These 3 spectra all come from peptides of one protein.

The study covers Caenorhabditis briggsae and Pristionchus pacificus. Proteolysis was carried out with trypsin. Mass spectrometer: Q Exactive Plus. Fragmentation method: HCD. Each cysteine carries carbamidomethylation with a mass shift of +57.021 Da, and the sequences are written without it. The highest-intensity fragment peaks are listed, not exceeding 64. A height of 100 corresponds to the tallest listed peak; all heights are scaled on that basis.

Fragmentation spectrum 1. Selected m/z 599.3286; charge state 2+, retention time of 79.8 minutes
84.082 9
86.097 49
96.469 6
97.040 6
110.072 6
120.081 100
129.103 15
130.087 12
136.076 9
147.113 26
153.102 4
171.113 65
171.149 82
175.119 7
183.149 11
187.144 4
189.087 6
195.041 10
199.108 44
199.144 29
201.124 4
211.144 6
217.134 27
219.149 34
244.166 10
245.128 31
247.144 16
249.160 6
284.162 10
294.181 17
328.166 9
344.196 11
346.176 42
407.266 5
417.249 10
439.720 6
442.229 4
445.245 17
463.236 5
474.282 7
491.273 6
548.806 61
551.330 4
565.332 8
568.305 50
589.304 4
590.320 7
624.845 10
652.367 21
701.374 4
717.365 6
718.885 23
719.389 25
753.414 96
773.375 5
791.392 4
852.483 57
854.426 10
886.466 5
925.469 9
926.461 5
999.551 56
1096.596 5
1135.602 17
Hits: {"TPFVTSGTLFK": "99%"}
Identified fragments: 147.113 (y_1 +K), 294.181 (y_2 +F), 407.266 (y_3 +L), 565.332 (y_5 +GT), 652.367 (y_6 +S), 753.414 (y_7 +T), 852.483 (y_8 +V), 999.551 (y_9 +F), 1096.596 (y_10 +P), 548.806 (y_10^2+), 199.108 (b_2 +TP), 346.176 (b_3 +F), 445.245 (b_4 +V), 791.392 (b_8), 129.103 (y_1-H2O), 130.087 (y_1-NH3), 491.273 (y_9-H2O^2+), 328.166 (b_3-H2O), 886.466 (b_9-H2O), 171.113 (a_2), 417.249 (a_4), 590.320 (precursor-H2O^2+), 189.087 (int TS), 201.124 (int VT), 217.134 (int PF-CO), 219.149 (int FV-CO), 245.128 (int PF), 247.144 (int FV), 344.196 (int PFV), 84.082 (K-NH3 immonium), 86.097 (L/I immonium), 120.081 (F immonium)

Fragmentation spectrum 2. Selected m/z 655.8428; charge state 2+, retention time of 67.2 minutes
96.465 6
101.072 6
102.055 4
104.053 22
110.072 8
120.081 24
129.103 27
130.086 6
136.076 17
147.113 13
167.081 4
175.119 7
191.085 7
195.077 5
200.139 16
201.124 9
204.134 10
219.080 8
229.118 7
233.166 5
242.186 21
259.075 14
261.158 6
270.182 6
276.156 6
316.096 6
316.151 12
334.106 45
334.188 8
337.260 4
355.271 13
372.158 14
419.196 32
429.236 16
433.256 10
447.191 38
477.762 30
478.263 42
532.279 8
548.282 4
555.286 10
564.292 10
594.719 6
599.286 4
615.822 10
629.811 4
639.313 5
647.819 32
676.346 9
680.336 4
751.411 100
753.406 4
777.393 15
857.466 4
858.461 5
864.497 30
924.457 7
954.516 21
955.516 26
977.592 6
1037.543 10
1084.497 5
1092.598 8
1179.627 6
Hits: {"MSDIIPVHVDGK": "99%"}
Identified fragments: 147.113 (y_1 +K), 204.134 (y_2 +G), 555.286 (y_5 +HVD), 751.411 (y_7 +PV), 864.497 (y_8 +I), 977.592 (y_9 +I), 1092.598 (y_10 +D), 1179.627 (y_11 +S), 219.080 (b_2 +MS), 334.106 (b_3 +D), 447.191 (b_4 +I), 129.103 (y_1-H2O), 130.086 (y_1-NH3), 316.096 (b_3-H2O), 639.313 (b_6-H2O), 191.085 (a_2), 419.196 (a_4), 316.151 (int SDI), 334.188 (int PVH), 429.236 (int SDII), 433.256 (int PVHV), 548.282 (int PVHVD), 104.053 (M immonium), 110.072 (H immonium)

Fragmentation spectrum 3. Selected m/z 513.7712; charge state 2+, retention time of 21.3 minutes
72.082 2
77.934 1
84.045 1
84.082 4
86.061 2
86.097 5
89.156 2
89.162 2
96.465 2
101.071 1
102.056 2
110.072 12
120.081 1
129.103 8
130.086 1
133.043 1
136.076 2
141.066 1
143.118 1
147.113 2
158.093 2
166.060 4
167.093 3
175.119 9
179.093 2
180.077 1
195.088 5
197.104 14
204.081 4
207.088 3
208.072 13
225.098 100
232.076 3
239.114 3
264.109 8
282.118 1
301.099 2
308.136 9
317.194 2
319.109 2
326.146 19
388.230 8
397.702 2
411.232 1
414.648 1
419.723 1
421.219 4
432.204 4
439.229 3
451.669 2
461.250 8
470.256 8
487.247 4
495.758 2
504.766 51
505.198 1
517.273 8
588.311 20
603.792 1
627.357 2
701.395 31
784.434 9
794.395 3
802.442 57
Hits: {"SHTLAEAAAR": "99%"}
Identified fragments: 175.119 (y_1 +R), 317.194 (y_3 +AA), 388.230 (y_4 +A), 517.273 (y_5 +E), 588.311 (y_6 +A), 701.395 (y_7 +L), 802.442 (y_8 +T), 470.256 (y_9^2+ +H), 225.098 (b_2 +SH), 326.146 (b_3 +T), 439.229 (b_4 +L), 158.093 (y_1-NH3), 784.434 (y_8-H2O), 461.250 (y_9-H2O^2+), 207.088 (b_2-H2O), 308.136 (b_3-H2O), 421.219 (b_4-H2O), 197.104 (a_2), 504.766 (precursor-H2O^2+), 239.114 (int HT), 84.045 (E-H2O immonium), 86.097 (L/I immonium), 102.056 (E immonium), 110.072 (H immonium)

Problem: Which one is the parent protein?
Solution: Nuclear pore complex protein Nup98-Nup96 (WBGene00107476, A0A2A6C9K4, Pristionchus pacificus).